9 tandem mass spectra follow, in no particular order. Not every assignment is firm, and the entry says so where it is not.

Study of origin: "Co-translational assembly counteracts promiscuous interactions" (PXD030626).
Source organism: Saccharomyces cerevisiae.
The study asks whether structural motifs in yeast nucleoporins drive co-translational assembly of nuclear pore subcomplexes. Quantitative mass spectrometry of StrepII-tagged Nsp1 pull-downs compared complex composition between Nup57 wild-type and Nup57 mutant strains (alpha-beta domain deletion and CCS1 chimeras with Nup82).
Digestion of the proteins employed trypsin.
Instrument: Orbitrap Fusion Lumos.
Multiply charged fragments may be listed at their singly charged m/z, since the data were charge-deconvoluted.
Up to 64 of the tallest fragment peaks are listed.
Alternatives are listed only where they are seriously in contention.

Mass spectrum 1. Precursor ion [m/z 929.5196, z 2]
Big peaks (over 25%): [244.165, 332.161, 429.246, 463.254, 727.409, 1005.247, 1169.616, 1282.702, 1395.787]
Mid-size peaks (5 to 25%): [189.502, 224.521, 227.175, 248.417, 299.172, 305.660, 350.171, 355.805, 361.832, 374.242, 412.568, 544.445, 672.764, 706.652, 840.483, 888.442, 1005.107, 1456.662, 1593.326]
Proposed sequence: TTFLLIDDVLGQLGQPK
Estimated probability: 99%
Modified residues: none; From protein: Inhibitory regulator protein IRA2 (IRA2, P19158); Protein's organism: Saccharomyces cerevisiae; Order not fixed by the main ion series: T1-F3, D7-L10, G11-L13, G14-Q15, P16-K17
Peak labels:
227.18 LL internal
244.17 y2
299.17 LGQ internal
332.16 b3-H2O
350.17 b3
374.24 FLL internal
429.25 y4
463.25 b4
727.41 y7
1169.62 y11
1282.70 y12
1395.79 y13

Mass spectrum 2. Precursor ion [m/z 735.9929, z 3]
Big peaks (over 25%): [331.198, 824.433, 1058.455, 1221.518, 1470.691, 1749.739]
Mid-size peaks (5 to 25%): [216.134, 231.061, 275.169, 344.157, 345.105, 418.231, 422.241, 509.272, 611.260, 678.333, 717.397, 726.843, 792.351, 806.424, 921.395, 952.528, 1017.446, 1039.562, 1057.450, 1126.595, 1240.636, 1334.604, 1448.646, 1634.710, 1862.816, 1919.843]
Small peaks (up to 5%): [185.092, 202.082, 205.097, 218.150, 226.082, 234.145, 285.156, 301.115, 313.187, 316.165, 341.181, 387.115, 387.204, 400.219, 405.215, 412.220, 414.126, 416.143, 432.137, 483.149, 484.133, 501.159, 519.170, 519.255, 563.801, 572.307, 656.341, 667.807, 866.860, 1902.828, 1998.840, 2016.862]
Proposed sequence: ATNGIDGENIYHEGSENETR
Estimated probability: 99%
Modified residues: none; From protein: Transcription factor IIIB 70 kDa subunit (BRF1, P29056); Protein's organism: Saccharomyces cerevisiae; Order not fixed by the main ion series: A1-T2, G7-E8, G14-E16, E18-R20
Peak labels:
285.16 NGI internal
301.12 GEN internal
316.17 a4
344.16 b4
387.20 y3-H2O
405.22 y3
416.14 DGEN internal
519.26 y4
611.26 y10++
667.81 y11++
792.35 y7
866.86 y15-NH3++
921.40 y8
1017.45 y18++
1058.46 y9
1221.52 y10
1334.60 y11
1448.65 y12
1634.71 y14
1749.74 y15
1862.82 y16
1902.83 y17-NH3
1919.84 y17
2016.86 y18-NH3

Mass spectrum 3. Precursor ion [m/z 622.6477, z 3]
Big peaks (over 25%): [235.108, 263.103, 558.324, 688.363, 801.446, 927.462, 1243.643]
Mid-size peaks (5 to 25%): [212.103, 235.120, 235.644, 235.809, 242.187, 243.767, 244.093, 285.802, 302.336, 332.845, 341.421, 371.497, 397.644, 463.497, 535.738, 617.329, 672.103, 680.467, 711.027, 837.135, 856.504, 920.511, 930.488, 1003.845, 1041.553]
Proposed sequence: DFLEGLFNEIANNEIK
Estimated probability: 90%
Modified residues: none; From protein: ADP-ribosylation factor guanine nucleotide-exchange factor SEC7 (SEC7, P11075); Protein's organism: Saccharomyces cerevisiae; Order not fixed by the main ion series: D1-F2, L3-N8, N12-K16
Peak labels:
235.11 a2
242.19 y2-H2O
263.10 b2
617.33 y5
688.36 y6
801.45 y7
930.49 y8

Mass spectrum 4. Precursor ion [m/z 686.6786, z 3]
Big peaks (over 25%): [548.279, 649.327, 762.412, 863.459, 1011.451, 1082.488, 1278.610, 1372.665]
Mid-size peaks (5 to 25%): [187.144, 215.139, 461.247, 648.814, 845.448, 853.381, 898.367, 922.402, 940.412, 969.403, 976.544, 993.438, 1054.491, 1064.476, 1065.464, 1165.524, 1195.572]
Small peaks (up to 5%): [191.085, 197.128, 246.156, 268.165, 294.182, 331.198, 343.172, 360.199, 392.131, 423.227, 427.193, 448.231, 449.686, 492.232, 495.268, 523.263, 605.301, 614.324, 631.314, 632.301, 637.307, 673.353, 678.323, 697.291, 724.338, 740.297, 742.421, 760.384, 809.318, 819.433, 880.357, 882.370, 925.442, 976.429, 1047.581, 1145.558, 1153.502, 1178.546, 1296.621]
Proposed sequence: ISNAHNSESAAITITSTNAR
Estimated probability: 99%
Modified residues: none; From protein: Protein BFR2 (BFR2, Q06631); Protein's organism: Saccharomyces cerevisiae; Order not fixed by the main ion series: I1-H5, A19-R20
Peak labels:
187.14 IT-CO internal
197.13 IT-H2O internal
215.14 IT internal
246.16 y2
343.17 y3-NH3
360.20 y3
423.23 y8-H2O++
427.19 b8++
461.25 y4
495.27 a5
523.26 b5
548.28 y5
631.31 y6-H2O
632.30 y6-NH3
637.31 b6
648.81 b13++
649.33 y6
724.34 b7
762.41 y7
845.45 y8-H2O
853.38 b8
863.46 y8
922.40 b9-H2O
940.41 b9
976.54 y9
993.44 b10-H2O
1011.45 b10
1047.58 y10
1054.49 a11
1064.48 b11-H2O
1065.46 b11-NH3
1082.49 b11
1178.55 b12-NH3
1195.57 b12
1278.61 b13-H2O
1296.62 b13

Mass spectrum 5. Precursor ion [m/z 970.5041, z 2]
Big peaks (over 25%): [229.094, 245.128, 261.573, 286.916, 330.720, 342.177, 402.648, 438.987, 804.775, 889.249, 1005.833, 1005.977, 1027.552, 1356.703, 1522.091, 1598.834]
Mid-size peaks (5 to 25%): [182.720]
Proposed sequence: NNLLEESIITFENLYK
Estimated probability: 90%
Modified residues: none; From protein: RNA polymerase-associated protein CTR9 (CTR9, P89105); Protein's organism: Saccharomyces cerevisiae; Order not fixed by the main ion series: L4-E5, E6-I8, I9-K16
Peak labels:
229.09 b2
342.18 b3
1027.55 y8
1356.70 y11
1598.83 y13

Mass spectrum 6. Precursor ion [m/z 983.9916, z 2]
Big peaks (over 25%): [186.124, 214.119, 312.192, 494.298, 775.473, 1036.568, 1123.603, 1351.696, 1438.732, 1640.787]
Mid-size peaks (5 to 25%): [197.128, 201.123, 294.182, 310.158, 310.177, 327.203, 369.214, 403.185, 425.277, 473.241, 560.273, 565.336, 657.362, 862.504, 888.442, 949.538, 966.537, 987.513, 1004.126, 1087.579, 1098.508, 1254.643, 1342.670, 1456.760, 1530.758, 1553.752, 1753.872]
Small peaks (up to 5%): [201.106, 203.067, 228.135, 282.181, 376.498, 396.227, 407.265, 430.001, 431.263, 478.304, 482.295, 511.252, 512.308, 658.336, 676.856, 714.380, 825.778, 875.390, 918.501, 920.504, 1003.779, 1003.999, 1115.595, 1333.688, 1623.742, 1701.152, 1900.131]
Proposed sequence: NVLSDSPMSSSSPISALFK
Estimated probability: 99%
Modified residues: none; From protein: Tyrosine-protein phosphatase 3 (PTP3, P40048); Protein's organism: Saccharomyces cerevisiae; Order not fixed by the main ion series: N1-V2, P13-I14, F18-K19
Peak labels:
186.12 a2
201.12 LS internal
203.07 SD internal
214.12 b2
294.18 y2
310.18 b3-NH3
327.20 b3
369.21 PISA internal
396.23 b4-H2O
403.19 LSDS internal
407.27 y3
478.30 y4
482.30 PISAL internal
511.25 b5-H2O
565.34 y5
775.47 y7
862.50 y8
949.54 y9
1036.57 y10
1123.60 y11
1254.64 y12
1333.69 y13-H2O
1351.70 y13
1438.73 y14
1553.75 y15
1640.79 y16
1753.87 y17

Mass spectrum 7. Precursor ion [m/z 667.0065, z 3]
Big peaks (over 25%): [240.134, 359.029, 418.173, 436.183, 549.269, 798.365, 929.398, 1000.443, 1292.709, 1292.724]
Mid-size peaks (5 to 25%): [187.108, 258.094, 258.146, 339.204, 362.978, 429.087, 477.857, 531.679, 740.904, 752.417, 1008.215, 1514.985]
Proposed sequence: SSLADVLSILAMTYSENGK
Estimated probability: 60%
Close rivals: something unlisted 40%
Peak labels:
187.11 y2-NH3
798.37 y7
929.40 y8
1000.44 y9

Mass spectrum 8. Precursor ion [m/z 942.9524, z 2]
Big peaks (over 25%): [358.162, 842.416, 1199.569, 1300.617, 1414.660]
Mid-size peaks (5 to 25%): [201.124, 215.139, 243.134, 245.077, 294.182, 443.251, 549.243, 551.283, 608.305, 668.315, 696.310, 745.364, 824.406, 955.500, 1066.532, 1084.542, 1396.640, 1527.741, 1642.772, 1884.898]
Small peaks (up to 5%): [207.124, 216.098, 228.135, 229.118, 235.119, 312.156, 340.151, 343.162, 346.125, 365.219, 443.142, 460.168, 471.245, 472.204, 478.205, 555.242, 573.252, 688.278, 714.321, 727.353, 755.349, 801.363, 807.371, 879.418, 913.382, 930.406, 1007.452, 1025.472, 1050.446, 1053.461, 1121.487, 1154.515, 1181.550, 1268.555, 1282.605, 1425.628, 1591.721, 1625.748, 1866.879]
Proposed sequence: LEDINTDELPHGGEAFK
Estimated probability: 99%
Modified residues: none; From protein: Nucleoporin NUP159 (NUP159, P40477); Protein's organism: Saccharomyces cerevisiae; Order not fixed by the main ion series: L1-E2, G13-E14, F16-K17
Peak labels:
201.12 DI-CO internal
207.12 PH-CO internal
215.14 a2
216.10 NT internal
228.14 IN internal
229.12 DI internal
235.12 PH internal
243.13 b2
245.08 ED internal
294.18 y2
340.15 b3-H2O
343.16 DIN internal
346.13 TDE internal
358.16 b3
365.22 y3
443.25 a4
460.17 NTDE internal
471.25 b4
472.20 EDIN internal
478.21 PHGGE internal
549.24 PHGGEA internal
551.28 y5
608.31 y6
727.35 y7-H2O
745.36 y7
801.36 b7
824.41 y8-H2O
842.42 y8
913.38 b8-NH3
930.41 b8
955.50 y9
1025.47 b9-H2O
1066.53 y10-H2O
1084.54 y10
1181.55 y11-H2O
1199.57 y11
1282.61 y12-H2O
1300.62 y12
1396.64 y13-H2O
1414.66 y13
1527.74 y14
1591.72 b15
1625.75 y15-NH3
1642.77 y15
1884.90 precursor

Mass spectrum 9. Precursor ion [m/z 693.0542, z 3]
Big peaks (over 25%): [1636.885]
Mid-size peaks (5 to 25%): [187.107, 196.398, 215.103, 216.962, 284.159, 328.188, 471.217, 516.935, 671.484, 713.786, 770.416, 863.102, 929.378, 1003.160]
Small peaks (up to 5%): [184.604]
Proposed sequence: VDLIPPHVLEQWLNYLK
Estimated probability: 90%
Modified residues: none; From protein: Nuclear GTP-binding protein NUG1 (NUG1, P40010); Protein's organism: Saccharomyces cerevisiae; Order not fixed by the main ion series: V1-D2, P6-K17
Peak labels:
187.11 a2
215.10 b2
328.19 b3
770.42 y12++
1636.89 y13